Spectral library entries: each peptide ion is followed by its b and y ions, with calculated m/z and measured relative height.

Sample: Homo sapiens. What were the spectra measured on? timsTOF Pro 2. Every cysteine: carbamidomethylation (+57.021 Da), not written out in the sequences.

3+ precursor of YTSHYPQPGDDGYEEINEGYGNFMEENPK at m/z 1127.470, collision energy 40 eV
358.208: I = 353 [y3]
487.251: I = 447 [y4]
489.209: I = 294 [b4]
616.294: I = 368 [y5]
652.273: I = 251 [b5]
659.770: I = 215 [b12++]
707.801: I = 486 [y12++]
741.302: I = 353 [b13++]
747.334: I = 431 [y6]
764.822: I = 345 [y13++]
805.823: I = 82 [b14++]
870.345: I = 357 [b15++]
877.384: I = 415 [b7]
885.886: I = 290 [y15++]
894.403: I = 247 [y7]
926.887: I = 999 [b16++]
974.437: I = 259 [b8]
983.908: I = 349 [b17++]
1008.445: I = 231 [y8]
1048.429: I = 278 [b18++]
1065.467: I = 540 [y9]
1076.940: I = 208 [b19++]
1146.485: I = 165 [b10]
1158.472: I = 180 [b20++]
1175.476: I = 482 [y20++]
1186.983: I = 262 [b21++]
1228.530: I = 121 [y10]
1252.513: I = 431 [y22++]
1285.552: I = 184 [y11]
1317.538: I = 607 [b23++]
1318.533: I = 517 [b12]
1414.594: I = 235 [y12]
1528.637: I = 313 [y13]

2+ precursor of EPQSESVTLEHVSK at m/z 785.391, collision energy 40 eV
333.213: I = 588 [y3]
355.161: I = 470 [b3]
442.193: I = 481 [b4]
470.272: I = 497 [y4]
571.236: I = 604 [b5]
599.315: I = 999 [y5]
712.399: I = 588 [y6]
757.336: I = 545 [b7]
813.446: I = 299 [y7]
912.515: I = 566 [y8]
999.547: I = 630 [y9]
1128.589: I = 224 [y10]
1215.622: I = 572 [y11]
1237.570: I = 299 [b11]

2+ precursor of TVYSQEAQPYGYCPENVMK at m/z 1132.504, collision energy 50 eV
377.222: I = 715 [y3]
708.320: I = 374 [b6]
717.360: I = 73 [y6]
779.357: I = 528 [b7]
907.416: I = 966 [b8]
1004.468: I = 601 [b9]
1040.454: I = 641 [y8]
1097.475: I = 999 [y9]
1357.592: I = 171 [y11]
1387.616: I = 430 [b12]

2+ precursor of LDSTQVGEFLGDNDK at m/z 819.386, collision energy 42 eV
316.150: I = 247 [b3]
417.198: I = 517 [b4]
545.257: I = 999 [b5]
548.231: I = 603 [y5]
644.325: I = 362 [b6]
661.315: I = 810 [y6]
808.384: I = 913 [y7]
830.389: I = 264 [b8]
937.426: I = 614 [y8]
977.457: I = 350 [b9]
994.448: I = 643 [y9]
1093.516: I = 356 [y10]
1221.575: I = 368 [y11]
1322.622: I = 195 [y12]

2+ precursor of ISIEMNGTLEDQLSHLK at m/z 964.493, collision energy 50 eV
201.123: I = 381 [b2]
260.197: I = 230 [y2]
314.207: I = 265 [b3]
397.256: I = 353 [y3]
443.250: I = 627 [b4]
484.288: I = 343 [y4]
574.291: I = 76 [b5]
597.372: I = 419 [y5]
688.333: I = 255 [b6]
725.430: I = 189 [y6]
745.355: I = 217 [b7]
840.457: I = 999 [y7]
846.403: I = 296 [b8]
959.487: I = 246 [b9]
969.500: I = 227 [y8]
1082.584: I = 536 [y9]
1088.529: I = 139 [b10]
1183.632: I = 293 [y10]
1240.653: I = 498 [y11]
1331.615: I = 312 [b12]
1354.696: I = 533 [y12]
1485.737: I = 148 [y13]
1531.731: I = 76 [b14]
1614.779: I = 230 [y14]

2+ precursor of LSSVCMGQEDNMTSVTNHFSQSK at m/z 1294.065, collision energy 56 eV
596.304: I = 999 [y5]
948.453: I = 712 [y8]
992.418: I = 336 [b9]
1134.554: I = 459 [y10]
1366.642: I = 761 [y12]
1480.685: I = 581 [y13]

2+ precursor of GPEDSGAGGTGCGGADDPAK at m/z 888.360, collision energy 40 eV
284.124: I = 999 [b3]
315.203: I = 443 [y3]
399.151: I = 632 [b4]
430.230: I = 540 [y4]
486.183: I = 437 [b5]
543.205: I = 356 [b6]
545.257: I = 610 [y5]
614.242: I = 405 [b7]
616.294: I = 670 [y6]
671.263: I = 545 [b8]
673.315: I = 470 [y7]
728.285: I = 270 [b9]
730.337: I = 529 [y8]
829.332: I = 680 [b10]
886.354: I = 475 [b11]
890.367: I = 740 [y9]
947.389: I = 243 [y10]
1046.384: I = 373 [b12]
1048.436: I = 427 [y11]
1103.406: I = 367 [b13]
1105.458: I = 151 [y12]
1162.479: I = 335 [y13]
1233.516: I = 140 [y14]
1346.491: I = 470 [b16]
1377.570: I = 378 [y16]

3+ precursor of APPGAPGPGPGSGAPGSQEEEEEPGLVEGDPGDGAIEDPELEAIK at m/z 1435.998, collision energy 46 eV
260.197: I = 576 [y2]
331.234: I = 296 [y3]
394.208: I = 724 [b5]
460.277: I = 510 [y4]
548.283: I = 133 [b7]
573.361: I = 484 [y5]
702.357: I = 571 [b9]
777.388: I = 861 [y15++]
799.456: I = 999 [y7]
834.902: I = 754 [y16++]
863.413: I = 851 [y17++]
914.483: I = 296 [y8]
927.934: I = 724 [y18++]
943.463: I = 235 [b12]
977.468: I = 296 [y19++]
1000.485: I = 357 [b13]
1043.526: I = 535 [y9]
1071.522: I = 469 [b14]
1111.047: I = 622 [y22++]
1156.610: I = 647 [y10]
1175.568: I = 321 [y23++]
1225.596: I = 260 [b16]
1240.090: I = 331 [y24++]
1284.668: I = 270 [y12]
1312.628: I = 428 [b17]
1553.769: I = 535 [y15]
1618.236: I = 443 [y31++]

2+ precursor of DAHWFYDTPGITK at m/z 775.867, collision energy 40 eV
248.160: I = 308 [y2]
324.130: I = 999 [b3]
510.210: I = 406 [b4]
515.319: I = 683 [y5]
616.366: I = 265 [y6]
657.278: I = 308 [b5]
731.393: I = 211 [y7]
820.341: I = 343 [b6]
894.457: I = 410 [y8]
935.368: I = 382 [b7]
1036.416: I = 199 [b8]
1041.525: I = 324 [y9]
1190.490: I = 86 [b10]
1227.604: I = 187 [y10]
1303.574: I = 207 [b11]

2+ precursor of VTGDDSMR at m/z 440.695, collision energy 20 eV
373.172: I = 140 [b4]
393.191: I = 129 [y3]
508.218: I = 152 [y4]
623.245: I = 107 [y5]
680.267: I = 915 [y6]
781.315: I = 999 [y7]

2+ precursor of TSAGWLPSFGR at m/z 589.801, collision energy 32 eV
317.146: I = 546 [b4]
503.225: I = 508 [b5]
563.294: I = 999 [y5]
616.309: I = 292 [b6]
676.378: I = 639 [y6]
713.362: I = 478 [b7]
862.457: I = 470 [y7]
919.478: I = 868 [y8]
990.516: I = 339 [y9]
1077.548: I = 707 [y10]

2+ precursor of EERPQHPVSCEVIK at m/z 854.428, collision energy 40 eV
359.265: I = 999 [y3]
640.305: I = 450 [b5]
648.339: I = 468 [y5]
777.364: I = 462 [b6]
834.439: I = 356 [y7]
931.492: I = 356 [y8]
973.485: I = 244 [b8]
1349.590: I = 256 [b11]
1448.659: I = 244 [b12]

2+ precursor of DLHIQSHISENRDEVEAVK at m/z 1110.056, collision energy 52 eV
366.177: I = 804 [b3]
446.261: I = 999 [y4]
479.261: I = 668 [b4]
607.320: I = 676 [b5]
1160.569: I = 473 [b10]
1388.702: I = 541 [y12]

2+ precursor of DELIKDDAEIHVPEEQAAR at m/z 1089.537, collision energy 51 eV
245.077: I = 899 [b2]
358.161: I = 999 [b3]
471.245: I = 407 [b4]
800.390: I = 899 [y7]
829.394: I = 476 [b7]
899.458: I = 407 [y8]
1036.517: I = 884 [y9]
1279.616: I = 377 [b11]
1579.735: I = 415 [y14]